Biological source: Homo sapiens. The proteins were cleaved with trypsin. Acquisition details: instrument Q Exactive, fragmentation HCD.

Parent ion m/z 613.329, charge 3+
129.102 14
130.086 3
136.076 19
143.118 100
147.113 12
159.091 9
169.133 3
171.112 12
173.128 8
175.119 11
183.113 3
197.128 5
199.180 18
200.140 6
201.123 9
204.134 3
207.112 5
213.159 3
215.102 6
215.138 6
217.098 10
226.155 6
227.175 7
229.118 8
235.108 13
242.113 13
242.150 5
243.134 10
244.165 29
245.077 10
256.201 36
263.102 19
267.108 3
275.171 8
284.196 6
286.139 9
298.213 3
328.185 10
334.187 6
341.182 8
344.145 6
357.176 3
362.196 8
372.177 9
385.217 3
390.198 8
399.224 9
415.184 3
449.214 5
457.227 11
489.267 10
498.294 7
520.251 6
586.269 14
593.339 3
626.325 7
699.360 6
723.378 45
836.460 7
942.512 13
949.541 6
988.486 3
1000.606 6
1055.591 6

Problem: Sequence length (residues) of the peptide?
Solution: 17 residues long.

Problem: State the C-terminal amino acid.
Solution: Lysine [K].

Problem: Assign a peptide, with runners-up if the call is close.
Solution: FDLGLEDVLIPHVDAGK
Probability: 0.99

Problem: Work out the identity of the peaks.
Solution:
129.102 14 y1-H2O
130.086 3 y1-NH3
136.076 19 ?
143.118 100 ?
147.113 12 y1
159.091 9 ?
169.133 3 ?
171.112 12 ?
173.128 8 ?
175.119 11 ?
183.113 3 ?
197.128 5 ?
199.180 18 ?
200.140 6 ?
201.123 9 ?
204.134 3 y2
207.112 5 ?
213.159 3 ?
215.102 6 ?
215.138 6 ?
217.098 10 ?
226.155 6 ?
227.175 7 ?
229.118 8 ?
235.108 13 a2
242.113 13 ?
242.150 5 ?
243.134 10 ?
244.165 29 ?
245.077 10 ?
256.201 36 ?
263.102 19 b2
267.108 3 ?
275.171 8 y3
284.196 6 LGL internal
286.139 9 DLG internal
298.213 3 ?
328.185 10 DVL internal
334.187 6 PHV internal
341.182 8 ?
344.145 6 EDV internal
357.176 3 ?
362.196 8 y7^2
372.177 9 ?
385.217 3 ?
390.198 8 y4
399.224 9 DLGL internal
415.184 3 GLED internal
449.214 5 PHVD internal
457.227 11 LEDV internal
489.267 10 y5
498.294 7 ?
520.251 6 PHVDA internal
586.269 14 ?
593.339 3 ?
626.325 7 y6
699.360 6 ?
723.378 45 y7
836.460 7 y8
942.512 13 ?
949.541 6 y9
988.486 3 ?
1000.606 6 ?
1055.591 6 ?

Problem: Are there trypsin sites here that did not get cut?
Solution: It has none.